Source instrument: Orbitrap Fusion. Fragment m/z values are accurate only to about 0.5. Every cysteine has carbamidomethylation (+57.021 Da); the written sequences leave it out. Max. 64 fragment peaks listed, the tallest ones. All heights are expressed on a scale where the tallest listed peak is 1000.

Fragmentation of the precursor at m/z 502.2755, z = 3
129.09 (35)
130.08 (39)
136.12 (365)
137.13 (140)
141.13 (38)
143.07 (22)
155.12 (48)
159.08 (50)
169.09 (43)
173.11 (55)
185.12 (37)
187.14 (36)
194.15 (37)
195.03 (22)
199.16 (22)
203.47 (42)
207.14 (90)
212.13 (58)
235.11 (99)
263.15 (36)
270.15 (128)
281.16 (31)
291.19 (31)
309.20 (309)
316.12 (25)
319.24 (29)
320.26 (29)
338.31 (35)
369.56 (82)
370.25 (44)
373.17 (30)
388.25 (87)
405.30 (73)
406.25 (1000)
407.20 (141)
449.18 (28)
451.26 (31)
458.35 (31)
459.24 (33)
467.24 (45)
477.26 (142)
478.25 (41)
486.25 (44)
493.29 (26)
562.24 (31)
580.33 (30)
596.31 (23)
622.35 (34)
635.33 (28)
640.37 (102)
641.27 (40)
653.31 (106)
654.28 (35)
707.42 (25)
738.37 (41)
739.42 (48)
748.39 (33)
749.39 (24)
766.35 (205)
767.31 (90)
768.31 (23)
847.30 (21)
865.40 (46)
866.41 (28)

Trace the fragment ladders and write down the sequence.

The precursor, m/z 502.2755 with charge state 3+, has neutral mass 1503.805 Da.

In the y series, reading runs from the C-terminus and begins at water plus a proton (19.018):
y? 212.13: +193.11 = a stretch that the mass alone does not identify
y? 309.20: +97.07 = P
y? 406.25: +97.05 = P
y? 477.26: +71.01 = A
y? 640.37: +163.11 = Y
y? 739.42: +99.05 = V
What remains between the final y ion and the whole peptide (MH+)? 765.39 = a stretch that the mass alone does not identify

Here is the b series, read from the N-terminus and starting from a proton (1.007):
b? 281.16: +280.15 = a stretch that the mass alone does not identify
b? 467.24: +186.08 = W
b? 596.31: +129.07 = E
b? 653.31: +57.00 = G
b? 766.35: +113.04 = L/I
b? 865.40: +99.05 = V

That gives [280.15]WEGLVYAPP[193.11]; these steps do not settle the rest. Mass does not tell L from I, so L stands for either.

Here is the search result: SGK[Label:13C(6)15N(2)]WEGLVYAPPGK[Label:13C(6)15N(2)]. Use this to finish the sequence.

SGK[Label:13C(6)15N(2)] accounts for the 280.15 gap (calc. 280.163).
GK[Label:13C(6)15N(2)] accounts for the 193.11 gap (calc. 193.131).
The whole peptide comes to 1503.806 Da, against 1503.805 measured.

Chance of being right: 0.99
Fragment matches: 136.12 imm(Y) | 159.08 imm(W) | 194.15 y2-H2O | 212.13 y2 | 263.15 b3-H2O | 281.16 b3 | 291.19 y3-H2O | 309.20 y3 | 370.25 y7^2+ | 388.25 y4-H2O | 406.25 y4 | 407.20 y4 isotope | 449.18 b4-H2O | 459.24 y5-H2O | 467.24 b4 | 477.26 y5 | 478.25 y5 isotope | 596.31 b5 | 622.35 y6-H2O | 635.33 b6-H2O | 640.37 y6 | 641.27 y6 isotope | 653.31 b6 | 654.28 b6 isotope | 739.42 y7 | 748.39 b7-H2O | 766.35 b7 | 767.31 b7 isotope | 865.40 b8 | 866.41 b8 isotope